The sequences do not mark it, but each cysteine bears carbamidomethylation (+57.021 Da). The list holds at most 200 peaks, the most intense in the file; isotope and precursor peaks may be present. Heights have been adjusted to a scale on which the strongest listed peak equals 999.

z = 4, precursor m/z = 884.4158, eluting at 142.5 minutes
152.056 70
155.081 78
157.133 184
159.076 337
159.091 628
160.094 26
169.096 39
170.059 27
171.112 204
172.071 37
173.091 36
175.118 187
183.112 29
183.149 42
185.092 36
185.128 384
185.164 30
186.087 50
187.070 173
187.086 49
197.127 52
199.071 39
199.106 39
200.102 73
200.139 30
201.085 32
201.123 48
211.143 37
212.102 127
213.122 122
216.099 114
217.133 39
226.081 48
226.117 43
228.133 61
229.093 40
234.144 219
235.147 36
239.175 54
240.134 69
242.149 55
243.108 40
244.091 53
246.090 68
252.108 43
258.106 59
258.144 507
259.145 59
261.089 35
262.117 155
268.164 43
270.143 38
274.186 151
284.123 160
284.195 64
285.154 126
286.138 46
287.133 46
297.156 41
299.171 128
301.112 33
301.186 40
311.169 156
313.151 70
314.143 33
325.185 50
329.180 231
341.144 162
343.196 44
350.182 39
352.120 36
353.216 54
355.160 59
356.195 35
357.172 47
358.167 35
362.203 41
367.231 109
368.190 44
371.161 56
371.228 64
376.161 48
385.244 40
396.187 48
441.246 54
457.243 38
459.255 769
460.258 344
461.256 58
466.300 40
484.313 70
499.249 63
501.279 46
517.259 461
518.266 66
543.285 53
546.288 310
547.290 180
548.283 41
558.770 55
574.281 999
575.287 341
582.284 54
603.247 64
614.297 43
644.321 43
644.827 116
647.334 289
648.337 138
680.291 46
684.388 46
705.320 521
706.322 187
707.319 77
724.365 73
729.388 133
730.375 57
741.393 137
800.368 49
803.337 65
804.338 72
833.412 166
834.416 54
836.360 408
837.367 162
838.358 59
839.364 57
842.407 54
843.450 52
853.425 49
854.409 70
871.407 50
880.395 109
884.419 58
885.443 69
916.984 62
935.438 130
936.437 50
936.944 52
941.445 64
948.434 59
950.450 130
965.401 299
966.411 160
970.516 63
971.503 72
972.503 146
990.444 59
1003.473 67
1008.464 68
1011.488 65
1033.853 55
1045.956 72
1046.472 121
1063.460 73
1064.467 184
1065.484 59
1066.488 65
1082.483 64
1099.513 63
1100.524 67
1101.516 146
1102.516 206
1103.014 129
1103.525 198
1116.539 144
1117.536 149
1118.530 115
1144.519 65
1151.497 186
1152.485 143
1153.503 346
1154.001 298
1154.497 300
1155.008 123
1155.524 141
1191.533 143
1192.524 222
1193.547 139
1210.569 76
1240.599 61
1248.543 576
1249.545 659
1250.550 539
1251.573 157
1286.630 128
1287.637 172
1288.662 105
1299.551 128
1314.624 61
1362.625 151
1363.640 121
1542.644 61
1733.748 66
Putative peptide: SAVAQNGIFNNISQLWNHNQFWEMMGPGESK
Est. probability: 90%
Modifications: none
Theoretical neutral mass: 3533.6245 Da
Share of listed intensity explained: 36%
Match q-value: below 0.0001
From protein: Superoxide dismutase (sodB, Q5LQZ2)
Residues the ladder does not order: S1-A2, N6-N11, S13-Q14, L15-W22, P27-E29, S30-K31
Peak assignments: 159.08 b2 | 159.09 imm(W) | 160.09 imm(W) isotope | 173.09 y3-H2O++ | 212.10 internal-GPG | 234.14 y2 | 235.15 y2 isotope | 240.13 b3-H2O | 242.15 internal-AVA | 258.14 b3 | 259.15 b3 isotope | 284.12 internal-PGE | 285.15 internal-NGI | 299.17 internal-VAQ | 301.19 a4 | 311.17 b4-H2O | 314.14 internal-AQN | 329.18 b4 | 341.14 internal-GPGE | 376.16 internal-FNN | 457.24 b5 | 499.25 y5-H2O | 517.26 y5 | 518.27 y5 isotope | 574.28 y6 | 575.29 y6 isotope | 705.32 y7 | 706.32 y7 isotope | 724.37 b8-NH3 | 836.36 y8 | 837.37 y8 isotope | 965.40 y9 | 966.41 y9 isotope | 1045.96 y17++ | 1099.51 b11-NH3 | 1100.52 b11-NH3 isotope | 1116.54 b11 | 1117.54 b11 isotope | 1118.53 b11 2nd isotope | 1153.50 y19++ | 1154.00 y19++ isotope | 1154.50 y19++ 2nd isotope | 1155.01 y19++ 3rd isotope

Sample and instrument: Organisms in this study: Alteromonas macleodii and Ruegeria pomeroyi DSS-3. Sample conditions: strain: DSS-3; material: cells; medium: glucose + acetate. Enzyme used for proteolysis: trypsin. Measurements were performed with Orbitrap Fusion as the instrument.